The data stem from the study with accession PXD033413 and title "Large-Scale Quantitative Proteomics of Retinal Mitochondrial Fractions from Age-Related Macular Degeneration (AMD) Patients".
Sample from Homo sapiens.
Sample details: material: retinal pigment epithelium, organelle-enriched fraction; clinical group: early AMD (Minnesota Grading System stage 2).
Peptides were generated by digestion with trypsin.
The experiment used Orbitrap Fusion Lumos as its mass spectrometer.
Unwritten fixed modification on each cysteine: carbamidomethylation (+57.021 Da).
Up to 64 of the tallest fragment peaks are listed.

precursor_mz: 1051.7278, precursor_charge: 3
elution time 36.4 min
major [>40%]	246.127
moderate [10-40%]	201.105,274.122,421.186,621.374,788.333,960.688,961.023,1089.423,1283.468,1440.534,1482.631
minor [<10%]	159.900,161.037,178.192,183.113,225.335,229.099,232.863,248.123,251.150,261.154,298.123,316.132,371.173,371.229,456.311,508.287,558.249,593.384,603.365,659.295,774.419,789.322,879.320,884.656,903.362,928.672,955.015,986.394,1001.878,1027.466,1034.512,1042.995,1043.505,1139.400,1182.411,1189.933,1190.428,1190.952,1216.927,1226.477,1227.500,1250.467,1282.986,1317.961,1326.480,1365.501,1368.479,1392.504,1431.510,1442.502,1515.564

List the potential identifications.
CIPMSWTCDKEDDCEHGEDETHCNK 99%

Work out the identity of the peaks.
261.154: y2 | 421.186: y3 | 558.249: y4 | 659.295: y5 | 788.333: y6 | 903.362: y7 | 1089.423: y9 | 1226.477: y10 | 1515.564: y12 | 1001.878: y16^2 | 1139.400: y18^2 | 1189.933: y19^2 | 1282.986: y20^2 | 1326.480: y21^2 | 1440.534: y23^2 | 960.688: y23^3 | 274.122: b2 | 371.173: b3 | 1317.961: y21-17^2 | 1431.510: y23-18^2 | 246.127: a2 | 201.105: int. PM-28 | 229.099: int. PM | 298.123: int. PMS-18 | 316.132: int. PMS | 961.023: y23^3 13C | 1190.428: y19^2 13C